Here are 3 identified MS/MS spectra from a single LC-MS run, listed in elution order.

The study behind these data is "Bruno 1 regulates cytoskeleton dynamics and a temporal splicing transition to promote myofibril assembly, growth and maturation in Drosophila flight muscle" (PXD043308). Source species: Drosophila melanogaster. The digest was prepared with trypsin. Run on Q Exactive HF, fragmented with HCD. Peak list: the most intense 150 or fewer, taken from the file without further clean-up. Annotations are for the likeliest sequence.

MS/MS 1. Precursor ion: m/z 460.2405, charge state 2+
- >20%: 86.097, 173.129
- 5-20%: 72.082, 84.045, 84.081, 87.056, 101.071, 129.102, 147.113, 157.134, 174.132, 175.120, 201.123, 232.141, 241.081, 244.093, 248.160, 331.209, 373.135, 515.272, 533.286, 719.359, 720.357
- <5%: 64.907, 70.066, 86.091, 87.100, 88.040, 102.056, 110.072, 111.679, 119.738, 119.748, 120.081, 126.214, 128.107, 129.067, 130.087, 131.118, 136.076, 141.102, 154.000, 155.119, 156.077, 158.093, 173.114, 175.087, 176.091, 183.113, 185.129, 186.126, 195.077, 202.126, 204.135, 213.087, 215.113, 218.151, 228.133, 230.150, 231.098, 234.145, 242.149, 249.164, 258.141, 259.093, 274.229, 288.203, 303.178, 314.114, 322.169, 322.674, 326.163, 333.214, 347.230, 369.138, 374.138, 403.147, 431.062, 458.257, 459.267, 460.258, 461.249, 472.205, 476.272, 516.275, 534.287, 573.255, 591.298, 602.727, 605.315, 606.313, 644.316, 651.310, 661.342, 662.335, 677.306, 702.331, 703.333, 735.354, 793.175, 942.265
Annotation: V immonium (72.082), E-H2O immonium (84.045), K-NH3 immonium (84.081), L/I immonium (86.097), N immonium (87.056), L/I immonium isotope (87.100), E immonium (102.056), y1-H2O (129.102), y1-NH3 (130.087), y1 (147.113), a2 (173.129), a2 isotope (174.132), b2-H2O (183.113), b2 (201.123), b2 isotope (202.126), LN internal (228.133), y2-H2O (230.150), EE-CO internal (231.098), EE-H2O internal (241.081), NE internal (244.093), y2 (248.160), y2 isotope (249.164), EE internal (259.093), y3 (347.230), NEE internal (373.135), NEE internal isotope (374.138), y4-H2O (458.257), NEEV internal (472.205), y4 (476.272), b5 (573.255), y5 (605.315), y5 isotope (606.313), y6-NH3 (702.331), y6-NH3 isotope (703.333), y6 (719.359), y6 isotope (720.357)
Sequence: SLNEEVTK - 99%
Chemical formula: C38H66N10O16
Share of listed intensity explained: 66%
Order not fixed by the main ion series: S1-L2

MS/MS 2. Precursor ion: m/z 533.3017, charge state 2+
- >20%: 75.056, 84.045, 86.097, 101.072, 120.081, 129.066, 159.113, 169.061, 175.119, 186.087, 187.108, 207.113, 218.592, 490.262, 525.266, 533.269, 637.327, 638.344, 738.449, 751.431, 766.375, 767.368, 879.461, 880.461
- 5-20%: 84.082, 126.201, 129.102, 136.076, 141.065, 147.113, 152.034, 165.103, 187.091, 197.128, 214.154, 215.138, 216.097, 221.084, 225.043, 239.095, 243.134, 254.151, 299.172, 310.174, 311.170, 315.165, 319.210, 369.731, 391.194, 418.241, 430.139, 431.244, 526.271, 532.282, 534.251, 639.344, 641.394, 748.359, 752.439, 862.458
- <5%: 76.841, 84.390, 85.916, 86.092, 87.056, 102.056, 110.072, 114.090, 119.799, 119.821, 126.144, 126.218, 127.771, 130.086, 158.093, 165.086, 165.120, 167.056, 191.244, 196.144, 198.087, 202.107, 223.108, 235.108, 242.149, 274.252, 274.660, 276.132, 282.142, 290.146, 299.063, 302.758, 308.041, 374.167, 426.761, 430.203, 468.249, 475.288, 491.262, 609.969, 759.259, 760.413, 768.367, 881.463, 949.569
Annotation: Q-NH3 immonium (84.045), K-NH3 immonium (84.082), L/I immonium (86.097), Q immonium (101.072), y1-H2O (129.102), y1-NH3 (130.086), Y immonium (136.076), y1 (147.113), a2 (159.113), b2 (187.108), GSA-H2O internal (198.087), GSA internal (216.097), y2 (310.174), y6-NH3²⁺ (311.170), b3 (315.165), y8-H2O²⁺ (431.244), y4 (468.249), y5 (525.266), y5 isotope (526.271), y6 (638.344), y6 isotope (639.344), y7 (751.431), y7 isotope (752.439), y8-NH3 (862.458)
Sequence: SVQLLGSAYK - 99%
Chemical formula: C48H80N12O15
Share of listed intensity explained: 28%
Order not fixed by the main ion series: S1-V2, S7-A8
Likely also present: GQLEFVTDR, charge 2, m/z 532.77; its peaks: y1 (175.119), b2 (186.087), y2 (290.146), b3 (299.172), y3 (391.194), y4 (490.262), y5 (637.327), y6 (766.375)

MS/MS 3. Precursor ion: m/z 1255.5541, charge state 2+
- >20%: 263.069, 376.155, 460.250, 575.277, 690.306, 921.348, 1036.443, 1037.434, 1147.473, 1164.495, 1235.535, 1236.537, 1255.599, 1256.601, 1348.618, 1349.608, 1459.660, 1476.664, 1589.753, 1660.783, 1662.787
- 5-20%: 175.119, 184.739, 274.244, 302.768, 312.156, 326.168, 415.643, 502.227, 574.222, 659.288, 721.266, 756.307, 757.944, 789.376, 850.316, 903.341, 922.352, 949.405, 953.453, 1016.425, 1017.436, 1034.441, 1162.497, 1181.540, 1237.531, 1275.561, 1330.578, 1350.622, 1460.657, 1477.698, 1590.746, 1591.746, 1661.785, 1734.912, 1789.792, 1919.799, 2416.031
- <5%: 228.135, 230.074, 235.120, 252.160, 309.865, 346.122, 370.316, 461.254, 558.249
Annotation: b2 (263.069), b3-CH4SO (312.156), SEE internal (346.122), b3 (376.155), y4 (460.250), y4 isotope (461.254), y5-NH3 (558.249), b5-H2O (574.222), y5 (575.277), y6 (690.306), b6 (721.266), y7 (789.376), b7 (850.316), b8-H2O (903.341), b8 (921.348), b8 isotope (922.352), y8 (949.405), b9-H2O (1016.425), b9-H2O isotope (1017.436), b9 (1034.441), y9 (1036.443), y10-NH3 (1147.473), b10 (1162.497), y10 (1164.495), y11 (1235.535), y11 isotope (1236.537), y11 2nd isotope (1237.531), b11 (1275.561), y12 (1348.618), y13-NH3 (1459.660), y13-NH3 isotope (1460.657), y13 (1476.664), y14 (1589.753), y14 isotope (1590.746), y14 2nd isotope (1591.746), y15 (1660.783), y15 isotope (1661.785)
Sequence: M[Oxidation]DLSEEEALQIAQSC[Carbamidomethyl]VDDNAQK - 99%
Chemical formula: C100H164N28O43S2
Share of listed intensity explained: 73%
Order not fixed by the main ion series: M1-D2, S4-E6, N19-K22